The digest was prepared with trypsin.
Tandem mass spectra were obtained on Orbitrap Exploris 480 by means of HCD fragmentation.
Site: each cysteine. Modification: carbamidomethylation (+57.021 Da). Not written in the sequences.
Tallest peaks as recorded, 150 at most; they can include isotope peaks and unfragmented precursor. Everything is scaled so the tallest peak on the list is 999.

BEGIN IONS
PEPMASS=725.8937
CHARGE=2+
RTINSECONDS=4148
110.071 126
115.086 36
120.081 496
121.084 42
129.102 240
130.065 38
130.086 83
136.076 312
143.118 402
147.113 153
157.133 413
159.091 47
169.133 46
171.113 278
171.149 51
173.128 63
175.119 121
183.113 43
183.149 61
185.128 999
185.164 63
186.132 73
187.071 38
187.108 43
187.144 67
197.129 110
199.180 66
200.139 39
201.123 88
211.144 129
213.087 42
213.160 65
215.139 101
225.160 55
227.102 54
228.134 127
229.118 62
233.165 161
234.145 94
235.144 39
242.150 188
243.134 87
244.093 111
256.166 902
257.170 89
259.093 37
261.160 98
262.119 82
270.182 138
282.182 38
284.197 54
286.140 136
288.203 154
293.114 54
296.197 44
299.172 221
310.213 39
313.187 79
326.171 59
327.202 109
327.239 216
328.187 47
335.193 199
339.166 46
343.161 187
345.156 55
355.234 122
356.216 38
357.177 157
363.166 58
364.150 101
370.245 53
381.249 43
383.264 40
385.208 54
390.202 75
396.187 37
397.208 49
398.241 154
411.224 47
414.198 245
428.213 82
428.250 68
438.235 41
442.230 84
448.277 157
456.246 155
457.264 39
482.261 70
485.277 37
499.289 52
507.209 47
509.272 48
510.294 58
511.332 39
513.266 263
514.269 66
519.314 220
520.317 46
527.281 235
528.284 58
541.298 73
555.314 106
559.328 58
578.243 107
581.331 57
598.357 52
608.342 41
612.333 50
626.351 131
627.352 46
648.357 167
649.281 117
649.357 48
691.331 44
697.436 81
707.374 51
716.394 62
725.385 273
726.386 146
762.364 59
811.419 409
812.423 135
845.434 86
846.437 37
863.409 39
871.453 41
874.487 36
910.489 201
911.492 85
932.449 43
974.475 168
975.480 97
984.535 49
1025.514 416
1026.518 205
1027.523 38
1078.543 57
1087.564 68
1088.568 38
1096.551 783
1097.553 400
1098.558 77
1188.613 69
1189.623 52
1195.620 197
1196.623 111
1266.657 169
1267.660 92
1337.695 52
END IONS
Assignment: LAAVADVYEALTSK [0.99]
Mods: none
Molecular formula: C65H107N15O22
Calculated mass: 1449.7715 Da
Explained intensity: 56%
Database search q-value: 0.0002
Marked peaks:
129.102 → y1-H2O
130.086 → y1-NH3
136.076 → Imm-Y
143.118 → internal AV-CO
147.113 → y1
157.133 → a2
171.113 → internal AV
185.128 → b2
186.132 → b2 13C
187.071 → internal AD
187.144 → internal LT-CO
197.129 → internal LT-H2O
215.139 → internal LT
234.145 → y2
242.150 → internal AAV
256.166 → b3
257.170 → b3 13C
286.140 → internal VAD
293.114 → internal YE
313.187 → internal AAVA
327.239 → a4
335.193 → y3
355.234 → b4
357.177 → internal AVAD
364.150 → internal YEA
385.208 → internal VADV
397.208 → y7-H2O^2+
448.277 → y4
507.209 → internal DVYE
513.266 → y9^2+
519.314 → y5
520.317 → y5 13C
541.298 → b6
648.357 → y6
649.357 → y6 13C
811.419 → y7
812.423 → y7 13C
910.489 → y8
911.492 → y8 13C
1025.514 → y9
1026.518 → y9 13C
1027.523 → y9 13C2
1078.543 → y10-H2O
1096.551 → y10
1097.553 → y10 13C
1098.558 → y10 13C2
1195.620 → y11
1196.623 → y11 13C
1266.657 → y12
1267.660 → y12 13C
1337.695 → y13
Probable co-eluting peptide: FNTIEEAIEDIR/2 at m/z 725.37, with y1 175.119, b2 262.119, y2 288.203, b3 363.166, y6 716.394, y7 845.434, y8 974.475, y9 1087.564, y10 1188.613